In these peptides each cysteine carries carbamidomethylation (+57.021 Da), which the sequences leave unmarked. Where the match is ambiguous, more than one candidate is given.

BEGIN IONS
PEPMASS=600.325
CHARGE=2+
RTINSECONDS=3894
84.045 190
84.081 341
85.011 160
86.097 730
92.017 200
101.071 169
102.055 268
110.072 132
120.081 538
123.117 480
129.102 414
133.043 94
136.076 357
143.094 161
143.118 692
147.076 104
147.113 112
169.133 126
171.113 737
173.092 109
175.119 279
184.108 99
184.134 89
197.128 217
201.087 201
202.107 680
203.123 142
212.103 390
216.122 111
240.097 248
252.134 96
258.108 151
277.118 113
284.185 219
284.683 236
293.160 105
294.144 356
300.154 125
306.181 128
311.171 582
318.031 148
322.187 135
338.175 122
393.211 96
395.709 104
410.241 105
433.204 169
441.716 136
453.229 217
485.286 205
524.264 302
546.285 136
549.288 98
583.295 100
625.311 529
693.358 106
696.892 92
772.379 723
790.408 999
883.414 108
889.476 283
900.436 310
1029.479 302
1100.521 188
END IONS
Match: NPVVPFLGGGDK 99%
From protein: Photosystem II 12 kDa extrinsic protein (PSB, D7G9E0)
Observed mass: 1198.635 Da
Cleavage: one end was not made by the enzyme
Marked peaks: 84.081 immonium K-NH3 | 86.097 immonium L/I | 120.081 immonium F | 129.102 y1-H2O | 147.113 y1 | 184.108 a2 | 212.103 b2 | 293.160 b3-H2O | 294.144 b3-NH3 | 311.171 b3 | 338.175 y7-H2O 2+ | 393.211 b4-NH3 | 395.709 y8 2+ | 410.241 b4 | 433.204 y5 | 546.285 y6 | 693.358 y7 | 790.408 y8 | 889.476 y9

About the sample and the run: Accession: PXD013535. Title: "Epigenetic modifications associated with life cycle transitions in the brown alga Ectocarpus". The sample originates from Ectocarpus siliculosus. Sample conditions: strain: Ec32; material: histones from isolated nuclei; extract: acid-extracted histones, SDS-PAGE gel band, protease digest. Enzymatic digestion was performed using trypsin. The fragmentation method was HCD, and the measurements were made on Q Exactive HF-X.